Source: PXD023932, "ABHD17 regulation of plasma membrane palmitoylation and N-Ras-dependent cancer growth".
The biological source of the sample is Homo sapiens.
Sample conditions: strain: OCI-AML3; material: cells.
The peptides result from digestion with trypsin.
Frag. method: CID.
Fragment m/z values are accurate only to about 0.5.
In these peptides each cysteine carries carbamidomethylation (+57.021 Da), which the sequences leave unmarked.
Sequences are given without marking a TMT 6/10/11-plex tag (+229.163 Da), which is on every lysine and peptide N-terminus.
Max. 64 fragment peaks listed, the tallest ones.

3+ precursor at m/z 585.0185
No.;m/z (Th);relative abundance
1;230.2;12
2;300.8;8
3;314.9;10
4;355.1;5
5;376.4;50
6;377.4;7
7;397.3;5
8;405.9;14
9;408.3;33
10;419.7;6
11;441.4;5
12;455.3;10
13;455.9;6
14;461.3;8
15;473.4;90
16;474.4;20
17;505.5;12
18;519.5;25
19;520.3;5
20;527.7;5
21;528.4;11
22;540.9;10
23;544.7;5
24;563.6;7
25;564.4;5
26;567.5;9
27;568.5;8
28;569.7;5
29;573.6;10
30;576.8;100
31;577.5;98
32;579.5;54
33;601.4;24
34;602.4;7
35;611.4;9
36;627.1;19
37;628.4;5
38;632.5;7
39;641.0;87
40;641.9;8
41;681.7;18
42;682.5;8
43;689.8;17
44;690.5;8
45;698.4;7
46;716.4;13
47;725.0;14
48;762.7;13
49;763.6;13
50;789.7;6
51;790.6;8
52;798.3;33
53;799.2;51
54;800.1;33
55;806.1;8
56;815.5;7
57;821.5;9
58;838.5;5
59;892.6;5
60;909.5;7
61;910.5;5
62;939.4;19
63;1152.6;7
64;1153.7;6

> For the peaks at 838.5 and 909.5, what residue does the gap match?
Gap of 71.0 observed, consistent with residue mass 71.0 for alanine (A).

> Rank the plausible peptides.
LREPIAQDQPK
How sure: secure

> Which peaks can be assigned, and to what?
576.8 [b8++] | 473.4 [y2] | 641.0 [b9++] | 376.4 [y1] | 519.5 [b7++] | 601.4 [y3] | 474.4 [y2 isotope] | 689.8 [b10++] | 716.4 [y4] | 314.9 [b3++] | 455.3 [b6++ or y2-H2O] | 821.5 [b5-NH3] | 611.4 [b3-NH3] | 909.5 [b6] | 602.4 [y3 isotope] | 563.6 [y8++] | 1152.6 [b8] | 698.4 [y4-H2O] | 377.4 [y1 isotope] | 1153.7 [b8 isotope] | 838.5 [b5] | 628.4 [b3] | 892.6 [b6-NH3] | 910.5 [b6 isotope]